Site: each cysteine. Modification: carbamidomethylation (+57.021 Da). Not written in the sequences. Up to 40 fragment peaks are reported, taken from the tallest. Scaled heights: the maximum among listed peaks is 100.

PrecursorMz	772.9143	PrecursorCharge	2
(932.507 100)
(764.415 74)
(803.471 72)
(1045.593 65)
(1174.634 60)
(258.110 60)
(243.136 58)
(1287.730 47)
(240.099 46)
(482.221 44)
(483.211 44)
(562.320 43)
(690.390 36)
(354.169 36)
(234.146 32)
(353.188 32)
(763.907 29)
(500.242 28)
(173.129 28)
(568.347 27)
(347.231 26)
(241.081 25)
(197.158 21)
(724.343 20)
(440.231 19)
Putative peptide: QELEIELQSQLSK, probability 0.99
Monoisotopic mass: 1543.8094 Da; Error: +3.0 ppm; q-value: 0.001; Neutral mass: 1543.814 Da; Order not shown by the fragments: Q1-E2, S9-Q10, S12-K13
Assignments:
* 234.15 = y2
* 240.10 = b2-H2O
* 241.08 = b2-NH3
* 243.14 = EL internal
* 258.11 = b2
* 347.23 = y3
* 353.19 = b3-H2O
* 354.17 = b3-NH3
* 482.22 = b4-H2O
* 483.21 = b4-NH3
* 500.24 = b4
* 562.32 = y5
* 690.39 = y6
* 724.34 = b6-H2O
* 763.91 = parent-H2O(2+)
* 764.42 = parent-NH3(2+)
* 803.47 = y7
* 932.51 = y8
* 1045.59 = y9
* 1174.63 = y10
* 1287.73 = y11

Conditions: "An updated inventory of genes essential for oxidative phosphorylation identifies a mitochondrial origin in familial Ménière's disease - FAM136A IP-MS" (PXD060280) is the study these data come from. The material is from Homo sapiens. Proteins were proteolysed with trypsin. Spectra were recorded on Orbitrap Exploris 480 using HCD fragmentation.